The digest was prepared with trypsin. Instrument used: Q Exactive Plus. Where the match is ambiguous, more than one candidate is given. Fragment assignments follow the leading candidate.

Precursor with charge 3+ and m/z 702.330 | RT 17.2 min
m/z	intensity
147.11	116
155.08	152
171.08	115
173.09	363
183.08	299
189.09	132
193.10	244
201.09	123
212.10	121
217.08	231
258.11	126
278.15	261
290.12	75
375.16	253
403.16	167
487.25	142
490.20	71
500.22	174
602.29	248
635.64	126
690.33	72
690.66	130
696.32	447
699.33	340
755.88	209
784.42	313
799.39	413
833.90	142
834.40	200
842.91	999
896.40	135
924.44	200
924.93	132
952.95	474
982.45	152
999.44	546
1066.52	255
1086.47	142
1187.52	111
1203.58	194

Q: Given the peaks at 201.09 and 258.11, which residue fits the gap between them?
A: It works out to 57.02, which fits glycine (G) (residue mass 57.02).

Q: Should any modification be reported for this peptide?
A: No reportable modification.

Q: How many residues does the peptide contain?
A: 20 residues in total.

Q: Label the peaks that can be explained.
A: 147.11: y1+ +K, 278.15: y2+ +M, 1066.52: y10+, 1203.58: y11+ +H, 602.29: y11++, 699.33: y13++ +GH, 755.88: y14++ +L, 799.39: y15++ +S, 842.91: y16++ +S, 924.44: y17++ +Y, 952.95: y18++ +G, 635.64: y18+++, 201.09: b2+ +EA, 258.11: b3+ +G, 690.33: y13-H2O++, 833.90: y16-H2O++, 834.40: y16-NH3++, 183.08: b2-H2O+, 403.16: b4-H2O+, 490.20: b5-H2O+, 173.09: a2+, 696.32: prec-H2O+++, 171.08: TS-H2O internal, 189.09: TS internal

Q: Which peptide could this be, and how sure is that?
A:
1) EAGYSSLGHHGNTTQTSVMK	0.99